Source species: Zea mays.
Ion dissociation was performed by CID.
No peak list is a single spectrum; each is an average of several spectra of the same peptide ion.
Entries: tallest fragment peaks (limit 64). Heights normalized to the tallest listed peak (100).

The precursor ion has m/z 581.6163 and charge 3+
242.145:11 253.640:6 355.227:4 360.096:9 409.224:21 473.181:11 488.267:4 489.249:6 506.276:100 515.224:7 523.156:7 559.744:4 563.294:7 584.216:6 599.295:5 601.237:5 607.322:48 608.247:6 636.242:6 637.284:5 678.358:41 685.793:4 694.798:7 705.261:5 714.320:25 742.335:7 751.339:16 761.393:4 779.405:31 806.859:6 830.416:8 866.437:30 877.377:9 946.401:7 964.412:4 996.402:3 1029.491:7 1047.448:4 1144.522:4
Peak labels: 242.145 b2; 253.640 y4++; 355.227 b3; 360.096 internal-DED; 409.224 y3; 473.181 internal-IDED; 488.267 y4-H2O; 489.249 y4-NH3; 506.276 y4; 523.156 internal-DEDY; 599.295 b5; 607.322 y5; 637.284 y11++; 678.358 y6; 685.793 y12-H2O++; 694.798 y12++; 714.320 b6; 742.335 y13-H2O++; 751.339 y13++; 761.393 y7-H2O; 779.405 y7; 806.859 y14-NH3++; 866.437 y8; 877.377 b7; 946.401 b8-H2O; 964.412 b8; 1029.491 y9; 1047.448 b9-H2O; 1144.522 y10
Match: LQIDEDYSTATPPHR
Match probability: 0.99
Other candidates: n/a
Modified residues: none | Molecular formula: C75H115N21O27 | Theoretical neutral mass: 1741.8271 Da | Share of listed intensity explained: 89%